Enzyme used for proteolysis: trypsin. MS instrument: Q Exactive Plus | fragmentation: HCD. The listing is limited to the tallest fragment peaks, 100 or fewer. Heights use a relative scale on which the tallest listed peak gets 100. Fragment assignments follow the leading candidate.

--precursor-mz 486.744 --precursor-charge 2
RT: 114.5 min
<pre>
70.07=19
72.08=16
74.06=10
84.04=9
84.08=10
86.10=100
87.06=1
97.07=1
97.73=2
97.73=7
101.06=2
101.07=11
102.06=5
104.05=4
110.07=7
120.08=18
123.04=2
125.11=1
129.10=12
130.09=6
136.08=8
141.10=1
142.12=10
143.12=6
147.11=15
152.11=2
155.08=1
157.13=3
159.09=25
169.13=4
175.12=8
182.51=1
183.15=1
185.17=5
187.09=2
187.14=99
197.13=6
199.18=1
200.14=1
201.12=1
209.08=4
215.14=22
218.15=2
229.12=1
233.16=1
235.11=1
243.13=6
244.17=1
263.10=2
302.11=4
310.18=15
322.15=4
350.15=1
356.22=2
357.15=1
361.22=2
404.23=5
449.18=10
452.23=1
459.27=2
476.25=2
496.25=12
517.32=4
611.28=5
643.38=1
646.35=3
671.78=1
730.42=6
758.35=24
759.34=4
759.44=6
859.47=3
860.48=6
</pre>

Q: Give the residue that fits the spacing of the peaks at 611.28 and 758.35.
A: The step is 147.07; phenylalanine (F) has residue mass 147.07 and matches it.

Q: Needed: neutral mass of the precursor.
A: By the relation M = (m/z − 1.00728) × 2, M is 971.473 Da.

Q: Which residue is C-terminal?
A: K, that is, lysine.

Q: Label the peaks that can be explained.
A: 74.06 a1 | 84.08 K-NH3 immonium | 86.10 L/I immonium | 120.08 F immonium | 129.10 y1-H2O | 130.09 y1-NH3 | 136.08 Y immonium | 147.11 y1 | 159.09 W immonium | 187.14 a2 | 197.13 b2-H2O | 215.14 b2 | 235.11 internal FD-CO | 263.10 internal FD | 302.11 internal DW | 310.18 y2 | 322.15 internal WY-CO | 350.15 internal WY | 449.18 internal FDW | 496.25 y3 | 611.28 y4 | 758.35 y5

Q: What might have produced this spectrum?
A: {"TLFDWYK": "secure"}

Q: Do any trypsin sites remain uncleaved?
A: There are none.

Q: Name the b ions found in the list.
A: b2.